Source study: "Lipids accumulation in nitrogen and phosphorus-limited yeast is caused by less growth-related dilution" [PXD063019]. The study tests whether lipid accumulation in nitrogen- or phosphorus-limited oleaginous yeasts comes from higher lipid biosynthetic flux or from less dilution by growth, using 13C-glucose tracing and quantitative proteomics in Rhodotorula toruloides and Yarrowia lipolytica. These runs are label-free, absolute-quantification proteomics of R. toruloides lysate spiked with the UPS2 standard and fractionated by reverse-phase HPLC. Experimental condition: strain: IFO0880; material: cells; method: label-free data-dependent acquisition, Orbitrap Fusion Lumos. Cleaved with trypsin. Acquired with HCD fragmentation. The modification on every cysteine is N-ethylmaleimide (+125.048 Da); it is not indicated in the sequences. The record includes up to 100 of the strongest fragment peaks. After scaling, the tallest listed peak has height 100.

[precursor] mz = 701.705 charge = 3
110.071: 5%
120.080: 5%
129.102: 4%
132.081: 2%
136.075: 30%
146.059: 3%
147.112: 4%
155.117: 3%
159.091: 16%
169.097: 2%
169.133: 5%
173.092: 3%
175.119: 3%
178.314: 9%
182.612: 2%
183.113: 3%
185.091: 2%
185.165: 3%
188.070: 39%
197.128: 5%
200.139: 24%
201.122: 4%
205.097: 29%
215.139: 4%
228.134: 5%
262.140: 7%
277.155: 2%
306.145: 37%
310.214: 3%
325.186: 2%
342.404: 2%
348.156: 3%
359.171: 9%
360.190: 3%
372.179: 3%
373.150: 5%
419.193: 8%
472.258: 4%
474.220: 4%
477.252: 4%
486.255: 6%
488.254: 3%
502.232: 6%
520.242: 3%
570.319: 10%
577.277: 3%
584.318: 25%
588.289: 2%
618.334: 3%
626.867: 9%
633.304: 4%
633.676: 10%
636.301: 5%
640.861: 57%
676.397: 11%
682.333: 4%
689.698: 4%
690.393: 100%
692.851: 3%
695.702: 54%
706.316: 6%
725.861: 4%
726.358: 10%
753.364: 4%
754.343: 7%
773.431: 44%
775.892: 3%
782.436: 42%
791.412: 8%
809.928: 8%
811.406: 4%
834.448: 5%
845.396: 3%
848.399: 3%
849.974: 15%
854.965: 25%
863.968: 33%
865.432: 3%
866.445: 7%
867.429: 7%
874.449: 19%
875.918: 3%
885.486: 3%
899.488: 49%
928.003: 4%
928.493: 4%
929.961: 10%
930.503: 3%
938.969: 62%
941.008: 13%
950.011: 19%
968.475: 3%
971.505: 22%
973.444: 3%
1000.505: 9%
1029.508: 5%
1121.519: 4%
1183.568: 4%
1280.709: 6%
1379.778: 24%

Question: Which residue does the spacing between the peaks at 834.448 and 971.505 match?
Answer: A residue mass of 137.059, that of histidine (H), matches the observed gap of 137.057.

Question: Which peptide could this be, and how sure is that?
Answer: RYLATQTHPVIVPSYATW, 0.99

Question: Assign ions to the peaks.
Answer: [(110.071, "immonium H"), (136.075, "immonium Y"), (159.091, "immonium W"), (169.133, "internal-PV-CO"), (173.092, "internal-AT"), (185.091, "internal-PS"), (197.128, "internal-PV"), (205.097, "y1"), (277.155, "internal-YL"), (306.145, "y2"), (310.214, "internal-PVI"), (348.156, "internal-PSY"), (359.171, "y3-H2O"), (419.193, "internal-PSYA"), (477.252, "b8-H2O(2+)"), (486.255, "b8(2+)"), (520.242, "internal-PSYAT"), (584.318, "b10(2+)"), (640.861, "b11(2+)"), (690.393, "b12(2+)"), (695.702, "precursor-H2O(3+)"), (706.316, "y6-H2O"), (773.431, "b14-H2O(2+)"), (782.436, "b14(2+)"), (791.412, "y14-H2O(2+)"), (834.448, "b7"), (854.965, "b15-H2O(2+)"), (863.968, "b15(2+)"), (899.488, "b16(2+)"), (941.008, "b17-H2O(2+)"), (950.011, "b17(2+)"), (971.505, "b8"), (1280.709, "b11"), (1379.778, "b12")]

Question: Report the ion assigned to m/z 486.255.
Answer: The identity of the m/z 486.255 peak is b8(2+): the first 8 residues (RYLATQTH), charge 2+.

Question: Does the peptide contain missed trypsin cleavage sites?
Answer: The missed-cleavage count is 1, with no cut after R1.

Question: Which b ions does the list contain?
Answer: b7, b8, b10, b11, b12, b14, b15, b16 and b17.